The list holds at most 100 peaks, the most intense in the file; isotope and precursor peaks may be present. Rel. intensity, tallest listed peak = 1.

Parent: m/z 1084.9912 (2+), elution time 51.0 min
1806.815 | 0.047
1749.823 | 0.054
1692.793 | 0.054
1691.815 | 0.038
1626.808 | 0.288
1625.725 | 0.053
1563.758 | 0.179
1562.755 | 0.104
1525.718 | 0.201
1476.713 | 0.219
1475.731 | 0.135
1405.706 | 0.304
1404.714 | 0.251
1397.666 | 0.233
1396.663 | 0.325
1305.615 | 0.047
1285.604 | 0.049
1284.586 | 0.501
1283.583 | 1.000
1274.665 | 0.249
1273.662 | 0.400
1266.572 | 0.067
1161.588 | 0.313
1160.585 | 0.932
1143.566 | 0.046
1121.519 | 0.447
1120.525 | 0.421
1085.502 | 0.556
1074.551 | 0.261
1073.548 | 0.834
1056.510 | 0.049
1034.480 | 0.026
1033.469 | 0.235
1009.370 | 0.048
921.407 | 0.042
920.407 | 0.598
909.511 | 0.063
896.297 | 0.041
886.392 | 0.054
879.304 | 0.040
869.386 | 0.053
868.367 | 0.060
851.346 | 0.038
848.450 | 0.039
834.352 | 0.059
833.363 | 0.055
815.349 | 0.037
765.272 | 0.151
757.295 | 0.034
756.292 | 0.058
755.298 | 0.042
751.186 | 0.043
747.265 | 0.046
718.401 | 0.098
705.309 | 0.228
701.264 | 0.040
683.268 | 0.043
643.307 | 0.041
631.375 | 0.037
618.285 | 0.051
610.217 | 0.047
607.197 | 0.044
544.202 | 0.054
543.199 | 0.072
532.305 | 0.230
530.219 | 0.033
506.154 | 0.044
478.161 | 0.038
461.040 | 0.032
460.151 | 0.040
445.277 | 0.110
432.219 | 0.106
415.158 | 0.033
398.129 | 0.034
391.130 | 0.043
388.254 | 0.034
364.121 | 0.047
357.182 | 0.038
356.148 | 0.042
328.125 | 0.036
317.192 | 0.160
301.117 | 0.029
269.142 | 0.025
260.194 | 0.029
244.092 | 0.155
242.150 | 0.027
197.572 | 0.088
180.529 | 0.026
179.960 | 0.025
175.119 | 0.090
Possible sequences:
1) TDM(ox)GGESAMLSPEESVSGQLK (confident, 99%)
Formula: C87H145N23O37S2 | Precursor error: +3.0 ppm | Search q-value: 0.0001 | Protein: NAD(P)-binding protein (SMACR_07893, A0A8S8ZHY4) | Protein positions: 196-216 | Protein's organism: Sordaria macrospora | Measured neutral mass: 2167.968 Da | Residues the ladder does not order: T1-M3, P12-E14, L20-K21
What each peak is: y11 (1160.585), y10 (1073.548), y12 (1273.662), y11 isotope (1161.588), y13 isotope (1405.706), y10 isotope (1074.551), y13 (1404.714), y12 isotope (1274.665), y5 (532.305), y15 isotope (1563.758), internal-GGE (244.092), b8 (765.272), y14 (1475.731), y4 (445.277), y15 (1562.755), y7 (718.401), y10-17 (1056.510), b3 (364.121), y11-17 (1143.566), b8-18 (747.265), b6 (607.197), internal-M(ox)GGE (391.130), b9 (896.297), b5-18 (460.151), y16 (1691.815), b5 (478.161), y6 (631.375), y3 (388.254), y2 (260.194)

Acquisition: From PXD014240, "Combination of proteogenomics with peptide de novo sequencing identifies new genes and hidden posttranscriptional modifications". Sample from Sordaria macrospora. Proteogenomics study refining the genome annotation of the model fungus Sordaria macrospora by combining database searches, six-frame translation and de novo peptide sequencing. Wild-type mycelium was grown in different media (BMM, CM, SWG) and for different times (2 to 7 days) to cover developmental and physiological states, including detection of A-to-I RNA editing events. The sample: strain: R19027 (wild type); genotype: wild type; genome: PRJNA391581; material: mycelium; time: 7 days; medium: BMM liquid medium; method: trypsin digestion, pH 8. Digestion of the proteins employed trypsin.